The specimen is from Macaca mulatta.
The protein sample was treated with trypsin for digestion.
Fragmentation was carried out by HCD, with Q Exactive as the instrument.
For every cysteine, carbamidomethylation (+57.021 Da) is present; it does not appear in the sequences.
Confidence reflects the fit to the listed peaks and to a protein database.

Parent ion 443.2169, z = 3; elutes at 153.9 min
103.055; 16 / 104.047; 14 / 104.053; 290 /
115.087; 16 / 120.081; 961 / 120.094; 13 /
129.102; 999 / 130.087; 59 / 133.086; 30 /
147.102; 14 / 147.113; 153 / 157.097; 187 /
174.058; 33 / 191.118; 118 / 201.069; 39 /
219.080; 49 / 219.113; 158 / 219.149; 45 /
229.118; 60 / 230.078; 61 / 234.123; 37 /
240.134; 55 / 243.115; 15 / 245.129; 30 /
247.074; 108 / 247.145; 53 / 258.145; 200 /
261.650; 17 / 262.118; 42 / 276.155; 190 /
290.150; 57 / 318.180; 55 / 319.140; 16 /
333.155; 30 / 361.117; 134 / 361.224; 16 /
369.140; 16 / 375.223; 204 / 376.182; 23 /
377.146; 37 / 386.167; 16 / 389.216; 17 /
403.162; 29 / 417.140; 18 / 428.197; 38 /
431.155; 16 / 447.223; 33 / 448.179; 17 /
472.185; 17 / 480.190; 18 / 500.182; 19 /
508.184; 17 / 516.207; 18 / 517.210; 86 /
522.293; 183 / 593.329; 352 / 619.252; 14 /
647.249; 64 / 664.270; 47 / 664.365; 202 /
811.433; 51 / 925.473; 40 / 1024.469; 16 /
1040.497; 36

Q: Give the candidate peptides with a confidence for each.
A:
1. GVMDNFAAFVEK (confidence 0.99)

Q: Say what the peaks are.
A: 147.113 y1, 276.155 y2, 375.223 y3, 522.293 y4, 261.650 y4²⁺, 593.329 y5, 664.365 y6, 811.433 y7, 925.473 y8, 1040.497 y9, 157.097 b2, 403.162 b4, 517.210 b5, 664.270 b6, 130.087 y1-NH3, 258.145 y2-H2O, 500.182 b5-NH3, 647.249 b6-NH3, 129.102 a2, 191.118 FA-CO internal, 219.080 MD-CO internal, 219.113 FA internal, 219.149 FV-CO internal, 229.118 VE internal, 230.078 DN internal, 234.123 NF-CO internal, 247.074 MD internal, 247.145 FV internal, 262.118 NF internal, 290.150 FAA internal, 318.180 AFV internal, 333.155 NFA internal, 361.117 MDN internal, 377.146 DNF internal, 389.216 AAFV internal, 447.223 AFVE internal, 448.179 DNFA internal, 508.184 MDNF internal, 104.053 immonium M, 120.081 immonium F

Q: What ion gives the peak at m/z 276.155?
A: The peak at m/z 276.155 is assigned to y2, which represents the last 2 residues (EK), charge 1+.

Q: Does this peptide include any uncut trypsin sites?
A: No, none.